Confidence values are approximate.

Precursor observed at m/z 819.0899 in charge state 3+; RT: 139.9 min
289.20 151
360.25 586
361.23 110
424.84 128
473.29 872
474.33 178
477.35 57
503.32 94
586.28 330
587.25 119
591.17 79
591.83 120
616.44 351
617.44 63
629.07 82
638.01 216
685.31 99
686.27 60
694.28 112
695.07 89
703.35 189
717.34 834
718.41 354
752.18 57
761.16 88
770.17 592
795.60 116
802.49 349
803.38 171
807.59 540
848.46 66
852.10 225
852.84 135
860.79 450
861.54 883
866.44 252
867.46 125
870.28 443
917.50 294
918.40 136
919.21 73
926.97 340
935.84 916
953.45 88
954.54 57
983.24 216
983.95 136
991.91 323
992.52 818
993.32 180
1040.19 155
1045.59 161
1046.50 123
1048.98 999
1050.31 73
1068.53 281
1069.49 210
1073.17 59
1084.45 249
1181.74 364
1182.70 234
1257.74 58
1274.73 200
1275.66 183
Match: [TMT6plex]-C[Carbamidomethyl]ILSYSDLNNQ[Deamidated]TVMIIANR
Assignment confidence: toss-up, 40%
Close rivals: [TMT6plex]-C[Carbamidomethyl]ILSYSDLNN[Deamidated]QTVMIIANR, long shot, 30%; [TMT6plex]-C[Carbamidomethyl]ILSYSDLN[Deamidated]NQTVMIIANR, long shot, 25%
Same sequence; the site is what is uncertain.
From protein: Cobalamin synthesis protein P47K (PAPYR_6463, A0ABQ8UME8)
Residues: 641-659
Observed mass: 2454.248 Da
Matched peaks for the leading candidate:
289.20	y2 +NR
360.25	y3 +A
473.29	y4 +I
586.28	y5 +I
717.34	y6 +M
917.50	y8 +TV
1274.73	y11 +NNQ[Deamidated]
638.01	y11 2+
694.28	y12 2+ +L
752.18	y13 2+ +D
795.60	y14 2+ +S
503.32	b2 +[TMT6plex]-C[Carbamidomethyl]I
616.44	b3 +L
703.35	b4 +S
866.44	b5 +Y
953.45	b6 +S
477.35	b6 2+
1068.53	b7 +D
1181.74	b8 +L
770.17	b11 2+ +NNQ[Deamidated]
870.28	b13 2+ +TV
935.84	b14 2+ +M
991.91	b15 2+ +I
1048.98	b16 2+ +I
1084.45	b17 2+ +A
1257.74	y11-NH3
629.07	y11-H2O 2+
848.46	b5-H2O
983.24	b15-H2O 2+
685.31	b4-H2O or y12-H2O 2+
361.23	y3 isotope
474.33	y4 isotope
587.25	y5 isotope
617.44	b3 isotope
718.41	y6 isotope
867.46	b5 isotope
918.40	y8 isotope
954.54	b6 isotope
1069.49	b7 isotope
1182.70	b8 isotope
1275.66	y11 isotope

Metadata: The analysed material came from Paratrimastix pyriformis. Recorded for this sample: material: cells; tmt channels: differential centrifugation subcellular fractions (LOPIT). Digestion was done with trypsin. Acquisition details: instrument Orbitrap Fusion, fragmentation CID. Low-resolution MS/MS; allow 0.5 m/z on fragment masses.